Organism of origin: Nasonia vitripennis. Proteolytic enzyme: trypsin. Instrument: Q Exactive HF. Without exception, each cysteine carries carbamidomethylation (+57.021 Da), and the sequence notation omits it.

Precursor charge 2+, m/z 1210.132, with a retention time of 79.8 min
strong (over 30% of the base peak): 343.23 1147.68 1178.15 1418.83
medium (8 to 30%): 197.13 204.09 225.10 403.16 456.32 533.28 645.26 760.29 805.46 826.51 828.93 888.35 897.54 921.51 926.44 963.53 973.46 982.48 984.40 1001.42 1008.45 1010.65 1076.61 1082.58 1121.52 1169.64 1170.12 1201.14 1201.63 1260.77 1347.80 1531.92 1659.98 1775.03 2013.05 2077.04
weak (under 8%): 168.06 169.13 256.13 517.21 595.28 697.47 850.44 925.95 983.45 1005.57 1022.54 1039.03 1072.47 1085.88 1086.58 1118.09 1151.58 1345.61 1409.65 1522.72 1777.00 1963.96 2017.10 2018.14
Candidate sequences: {"SPAM(+15.99)NQDQIASIHLAEQLLPVK": "99%"}
Intensity explained: 66% | Cleavages seen: 18 of 21 | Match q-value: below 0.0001 | Protein match: Uncharacterized protein (A0A7M7Q3P4) | Organism: Nasonia vitripennis | Stretches of unproven order: S1-P2, P20-K22
Fragment ions:
ion	m/z
y3	343.23
y4	456.32
y6	697.47
y7	826.51
y8	897.54
y10	1147.68
y11	1260.77
y12	1347.80
y13	1418.83
y14	1531.92
y15	1659.98
y16	1775.03
y18	2017.10
y19²⁺	1082.58
y20²⁺	1118.09
b3	256.13
b4	403.16
b5	517.21
b6	645.26
b7	760.29
b8	888.35
b9	1001.42
b10	1072.47
b13	1409.65
b14	1522.72
b17²⁺	925.95
b18	1963.96
b18²⁺	982.48
b19	2077.04
b19²⁺	1039.03
b9-NH3	984.40
b18-H2O²⁺	973.46
prec-H2O²⁺	1201.14
prec-NH3²⁺	1201.63
int(PV-CO)	169.13
int(PV)	197.13
b17²⁺+i	926.44